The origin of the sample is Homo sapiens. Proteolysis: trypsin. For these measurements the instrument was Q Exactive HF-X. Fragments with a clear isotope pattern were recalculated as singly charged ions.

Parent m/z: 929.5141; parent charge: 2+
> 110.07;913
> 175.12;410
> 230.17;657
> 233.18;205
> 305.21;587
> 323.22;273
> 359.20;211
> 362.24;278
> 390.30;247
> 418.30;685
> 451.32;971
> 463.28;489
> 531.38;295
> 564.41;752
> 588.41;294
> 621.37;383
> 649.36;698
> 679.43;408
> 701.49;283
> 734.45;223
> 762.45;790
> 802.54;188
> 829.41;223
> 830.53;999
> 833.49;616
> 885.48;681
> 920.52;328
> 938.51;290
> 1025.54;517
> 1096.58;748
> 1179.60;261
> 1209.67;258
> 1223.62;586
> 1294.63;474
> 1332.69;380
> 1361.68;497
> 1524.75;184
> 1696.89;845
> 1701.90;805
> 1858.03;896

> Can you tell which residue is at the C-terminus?
The residue is lysine (K).

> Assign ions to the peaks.
y1 451.32 | y2 564.41 | y3 679.43 | y6 938.51 | y7 1025.54 | y8 1096.58 | y9 1209.67 | b1 362.24 | b2 463.28 | b3 649.36 | b4 762.45 | b5 833.49 | b6 920.52 | b9 1179.60 | b10 1294.63 | a3 621.37 | a4 734.45 | parent 1858.03 | whole tag 305.21

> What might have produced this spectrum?
* (tmtpro)-GTWLASGSDDLK(tmtpro) (0.99)

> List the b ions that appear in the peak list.
b1, b2, b3, b4, b5, b6, b9 and b10.